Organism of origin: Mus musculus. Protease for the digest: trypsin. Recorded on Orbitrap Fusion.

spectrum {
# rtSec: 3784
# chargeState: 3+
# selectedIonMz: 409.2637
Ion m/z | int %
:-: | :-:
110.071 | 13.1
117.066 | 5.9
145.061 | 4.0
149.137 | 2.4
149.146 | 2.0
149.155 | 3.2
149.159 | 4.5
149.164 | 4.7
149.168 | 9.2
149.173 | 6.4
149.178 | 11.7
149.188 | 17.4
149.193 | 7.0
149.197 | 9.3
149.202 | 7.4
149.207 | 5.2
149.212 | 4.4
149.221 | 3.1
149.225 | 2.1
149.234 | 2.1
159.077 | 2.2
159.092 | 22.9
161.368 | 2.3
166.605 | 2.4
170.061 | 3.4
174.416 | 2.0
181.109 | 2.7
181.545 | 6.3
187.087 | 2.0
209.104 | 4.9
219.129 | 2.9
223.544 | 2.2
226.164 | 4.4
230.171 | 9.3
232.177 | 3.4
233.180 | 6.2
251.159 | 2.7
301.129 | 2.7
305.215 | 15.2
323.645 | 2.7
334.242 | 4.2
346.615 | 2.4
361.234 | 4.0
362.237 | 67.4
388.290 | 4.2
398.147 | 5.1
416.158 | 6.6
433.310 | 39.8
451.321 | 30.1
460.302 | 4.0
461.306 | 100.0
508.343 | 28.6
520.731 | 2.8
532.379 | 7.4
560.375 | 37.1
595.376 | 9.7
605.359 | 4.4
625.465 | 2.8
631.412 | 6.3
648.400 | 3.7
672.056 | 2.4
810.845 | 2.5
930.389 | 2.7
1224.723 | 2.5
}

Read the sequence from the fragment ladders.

The precursor is at m/z 409.2637, its charge is 3+, and its neutral mass is 1224.769 Da.

y ions, from the C-terminus, starting at water plus a proton (19.018):
y1 451.321: +432.303 = K(+304.21)
y2 508.343: +57.022 = G
y3 595.376: +87.033 = S
Last y ion to MH+: 630.40 = a gap that this step does not resolve

The b-ion series, read from the N-terminus, with a start of 1.007 (one proton):
b1 362.237: +361.230 = G with the terminal +304.21
b2 461.306: +99.069 = V
b3 560.375: +99.069 = V
b4 631.412: +71.037 = A
From: last b ion; to: whole peptide (MH+ - H2O); difference: 576.35 = a gap that this step does not resolve

The spectrum is assigned to [TMTpro]-GVVASGK[TMTpro], calculated mass 1224.769 Da.

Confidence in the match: 0.95
Fragment matches:
int(SG-28): 117.066
int(SG): 145.061
int(AS): 159.077
y(1)^2: 226.164
whole tag: 305.215
a(1): 334.242
b(1): 362.237
a(2): 433.310
y(1): 451.321
b(2): 461.306
y(2): 508.343
a(3): 532.379
b(3): 560.375
y(3): 595.376
b(4): 631.412
y(4)-18: 648.400